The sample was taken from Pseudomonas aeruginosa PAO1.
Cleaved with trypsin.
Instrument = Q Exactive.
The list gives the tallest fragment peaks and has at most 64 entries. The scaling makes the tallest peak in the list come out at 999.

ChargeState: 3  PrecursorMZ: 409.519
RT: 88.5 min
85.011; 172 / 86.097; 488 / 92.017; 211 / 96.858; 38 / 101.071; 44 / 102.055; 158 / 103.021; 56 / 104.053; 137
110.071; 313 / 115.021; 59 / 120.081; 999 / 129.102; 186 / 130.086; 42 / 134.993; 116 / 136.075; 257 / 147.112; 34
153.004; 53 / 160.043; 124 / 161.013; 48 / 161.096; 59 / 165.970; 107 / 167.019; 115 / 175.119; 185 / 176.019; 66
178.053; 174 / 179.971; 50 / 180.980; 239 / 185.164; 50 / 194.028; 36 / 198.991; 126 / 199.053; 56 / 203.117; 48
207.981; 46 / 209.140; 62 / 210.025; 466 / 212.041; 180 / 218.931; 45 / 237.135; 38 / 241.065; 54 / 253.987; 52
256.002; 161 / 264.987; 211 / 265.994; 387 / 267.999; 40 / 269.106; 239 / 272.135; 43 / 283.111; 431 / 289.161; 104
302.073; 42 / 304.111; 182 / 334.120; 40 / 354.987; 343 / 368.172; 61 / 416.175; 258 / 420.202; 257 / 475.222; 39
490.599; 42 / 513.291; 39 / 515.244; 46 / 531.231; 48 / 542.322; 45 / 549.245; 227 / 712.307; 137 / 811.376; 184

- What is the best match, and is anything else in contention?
  FMHVYEMNR
Confidence: 99%

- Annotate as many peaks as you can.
  * 175.119 = y1
* 289.161 = y2
* 420.202 = y3
* 549.245 = y4
* 712.307 = y5
* 811.376 = y6
* 416.175 = b3
* 515.244 = b4
* 272.135 = y2-NH3
* 531.231 = y4-H2O
* 368.172 = internal MHV
* 102.055 = immonium E
* 104.053 = immonium M
* 110.071 = immonium H
* 120.081 = immonium F
* 136.075 = immonium Y